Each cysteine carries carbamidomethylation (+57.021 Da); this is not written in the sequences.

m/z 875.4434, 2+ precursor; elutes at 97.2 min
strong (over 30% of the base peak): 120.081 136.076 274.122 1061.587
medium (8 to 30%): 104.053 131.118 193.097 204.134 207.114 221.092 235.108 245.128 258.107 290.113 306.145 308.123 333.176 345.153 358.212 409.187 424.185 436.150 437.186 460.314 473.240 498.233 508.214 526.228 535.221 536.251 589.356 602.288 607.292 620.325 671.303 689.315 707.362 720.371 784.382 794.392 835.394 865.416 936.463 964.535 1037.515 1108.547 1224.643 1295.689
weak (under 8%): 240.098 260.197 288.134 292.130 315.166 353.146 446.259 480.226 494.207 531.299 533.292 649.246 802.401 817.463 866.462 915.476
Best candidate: GYSFAYPFLDESIIK
Estimated probability: 0.99
Mods: none
Calculated mass: 1748.8661 Da
Precursor mass error: +3.5 ppm
Share of listed intensity explained: 57%
From protein: Flavin-containing monooxygenase 3 (FMO3, P31513)
Protein positions: 330-344
Species: Homo sapiens
Measured neutral mass: 1748.872 Da
Peak identities:
260.197 → y2 +IK
460.314 → y4 +SI
589.356 → y5 +E
817.463 → y7 +LD
964.535 → y8 +F
1061.587 → y9 +P
531.299 → y9++
1224.643 → y10 +Y
1295.689 → y11 +A
221.092 → b2 +GY
308.123 → b3 +S
526.228 → b5 +FA
290.113 → b3-H2O
437.186 → b4-H2O
508.214 → b5-H2O
193.097 → a2
498.233 → a5
207.114 → internal SF-CO
235.108 → internal SF
245.128 → internal PF
288.134 → internal SFA-H2O
306.145 → internal SFA
358.212 → internal PFL
473.240 → internal PFLD
689.315 → internal PFLDES
120.081 → immonium F
136.076 → immonium Y

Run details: The sample was obtained from Homo sapiens. The sample: material: liver tissue; method: LC-MS/MS, Q Exactive HF. The method of fragmentation was HCD.